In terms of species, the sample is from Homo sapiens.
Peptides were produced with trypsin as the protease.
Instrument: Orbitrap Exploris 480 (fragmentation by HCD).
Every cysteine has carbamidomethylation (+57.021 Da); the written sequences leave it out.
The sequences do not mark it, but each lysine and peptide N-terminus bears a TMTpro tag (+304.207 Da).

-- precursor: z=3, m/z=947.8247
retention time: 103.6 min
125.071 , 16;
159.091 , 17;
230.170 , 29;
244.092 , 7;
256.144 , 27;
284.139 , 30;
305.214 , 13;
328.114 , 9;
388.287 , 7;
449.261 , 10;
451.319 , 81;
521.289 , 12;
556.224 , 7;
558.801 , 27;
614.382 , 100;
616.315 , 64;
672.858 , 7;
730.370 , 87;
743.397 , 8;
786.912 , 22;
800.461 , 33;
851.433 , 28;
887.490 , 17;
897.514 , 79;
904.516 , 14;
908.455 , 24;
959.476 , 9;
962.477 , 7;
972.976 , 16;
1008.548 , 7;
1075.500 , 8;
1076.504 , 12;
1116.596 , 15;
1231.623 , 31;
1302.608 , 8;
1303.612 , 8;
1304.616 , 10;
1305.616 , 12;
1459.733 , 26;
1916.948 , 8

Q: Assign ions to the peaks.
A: [(451.319, "y1"), (614.382, "y2"), (800.461, "y3"), (897.514, "y4"), (449.261, "y4^2+"), (521.289, "b2"), (904.516, "b5"), (1116.596, "b7"), (558.801, "b7^2+"), (1231.623, "b8"), (616.315, "b8^2+"), (672.858, "b9^2+"), (1459.733, "b10"), (730.370, "b10^2+"), (786.912, "b11^2+"), (851.433, "b12^2+"), (908.455, "b13^2+"), (972.976, "b14^2+"), (1008.548, "y5-H2O"), (887.490, "b5-NH3"), (244.092, "internal-EN"), (256.144, "internal-PW-CO"), (284.139, "internal-PW"), (328.114, "internal-PDD"), (556.224, "internal-PDDID"), (159.091, "immonium W"), (305.214, "cleaved tag")]

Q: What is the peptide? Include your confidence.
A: TDRINPDDIDLENEPWYK (very high)

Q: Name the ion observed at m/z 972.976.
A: m/z 972.976 corresponds to b14^2+, i.e. the first 14 residues (TDRINPDDIDLENE), charge 2+.

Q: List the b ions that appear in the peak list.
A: b2, b5, b7, b8, b9, b10, b11, b12, b13 and b14.